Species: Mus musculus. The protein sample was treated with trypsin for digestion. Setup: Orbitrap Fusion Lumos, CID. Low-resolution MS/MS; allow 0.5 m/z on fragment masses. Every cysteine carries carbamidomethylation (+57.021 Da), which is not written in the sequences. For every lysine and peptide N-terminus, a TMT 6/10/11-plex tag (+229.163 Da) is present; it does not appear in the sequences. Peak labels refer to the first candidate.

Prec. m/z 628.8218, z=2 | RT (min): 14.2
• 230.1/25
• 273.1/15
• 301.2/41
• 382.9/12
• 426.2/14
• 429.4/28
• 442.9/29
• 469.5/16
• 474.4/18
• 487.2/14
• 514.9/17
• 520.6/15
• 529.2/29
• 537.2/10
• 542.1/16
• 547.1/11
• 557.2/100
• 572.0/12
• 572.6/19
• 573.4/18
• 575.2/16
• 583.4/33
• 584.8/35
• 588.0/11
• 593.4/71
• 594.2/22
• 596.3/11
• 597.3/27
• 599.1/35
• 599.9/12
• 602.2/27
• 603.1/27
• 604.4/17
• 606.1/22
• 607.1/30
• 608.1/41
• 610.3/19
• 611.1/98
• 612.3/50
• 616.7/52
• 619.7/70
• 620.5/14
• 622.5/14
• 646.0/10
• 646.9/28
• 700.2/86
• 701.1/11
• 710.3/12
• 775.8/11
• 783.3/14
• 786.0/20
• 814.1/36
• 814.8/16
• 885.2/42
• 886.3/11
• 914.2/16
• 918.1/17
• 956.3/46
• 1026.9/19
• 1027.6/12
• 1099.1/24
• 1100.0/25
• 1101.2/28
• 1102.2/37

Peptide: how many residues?
The peptide has 11 residues.

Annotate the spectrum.
mz,ion
603.1,y6
700.2,y7
885.2,y9
956.3,y10
301.2,b1
557.2,b4
814.1,b6
273.1,a1
529.2,a4
442.9,y5 or y9(2+)
619.7,p-H2O(2+)
701.1,y7 iso1
886.3,y9 iso1

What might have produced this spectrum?
AAGQPCPGGGR, confident

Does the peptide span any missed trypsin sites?
No.

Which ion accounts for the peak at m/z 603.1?
The peak at m/z 603.1 belongs to y6, i.e. the last 6 residues (CPGGGR), charge 1+.